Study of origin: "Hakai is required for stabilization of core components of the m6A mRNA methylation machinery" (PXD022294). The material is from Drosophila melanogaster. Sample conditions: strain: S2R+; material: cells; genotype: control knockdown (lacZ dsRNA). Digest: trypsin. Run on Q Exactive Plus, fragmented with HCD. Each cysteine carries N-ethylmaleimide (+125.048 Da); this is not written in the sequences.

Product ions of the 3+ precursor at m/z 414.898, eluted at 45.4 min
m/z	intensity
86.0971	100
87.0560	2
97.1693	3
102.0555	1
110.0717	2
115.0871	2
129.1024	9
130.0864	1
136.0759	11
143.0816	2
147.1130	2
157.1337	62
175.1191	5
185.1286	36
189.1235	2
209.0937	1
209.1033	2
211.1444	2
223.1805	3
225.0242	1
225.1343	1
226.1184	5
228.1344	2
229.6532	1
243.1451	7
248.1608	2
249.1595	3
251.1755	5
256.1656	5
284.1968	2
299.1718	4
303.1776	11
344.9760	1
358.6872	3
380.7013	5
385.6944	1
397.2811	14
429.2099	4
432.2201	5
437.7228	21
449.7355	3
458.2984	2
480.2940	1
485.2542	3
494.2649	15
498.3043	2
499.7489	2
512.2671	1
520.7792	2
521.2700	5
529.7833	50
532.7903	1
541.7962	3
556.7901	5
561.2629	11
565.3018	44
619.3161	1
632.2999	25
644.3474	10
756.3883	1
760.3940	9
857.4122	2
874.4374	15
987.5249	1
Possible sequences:
* LAAINKAEEQR	confident
Modified residues: none
Calculated mass: 1241.6728 Da
Share of listed intensity explained: 81%
Cleavages seen: 10 of 10
Protein match: Hypoxia up-regulated protein 1 (Grp170, O46067)
Stretches of unproven order: none
Peak labels: 86.10 [immonium L/I]; 157.13 [a2]; 529.78 [y9++]; 565.30 [y10++]; 185.13 [b2]; 632.30 [y5]; 437.72 [y7++]; 874.44 [y7]; 494.26 [y8++]; 561.26 [y4]; 303.18 [y2]; 760.39 [y6]; 243.15 [internal-NK]; 432.22 [y3]; 380.70 [y6++]; 175.12 [y1]; 521.27 [y9-NH3++]; 556.79 [y10-NH3++]; 256.17 [b3]; 429.21 [y7-NH3++]; 299.17 [internal-AIN]; 485.25 [y8-H2O++]; 115.09 [internal-AA-CO]; 228.13 [internal-IN]; 857.41 [y7-NH3]; 520.78 [y9-H2O++]; 143.08 [internal-AA]; 87.06 [immonium N]; 987.52 [y8]; 102.06 [immonium E]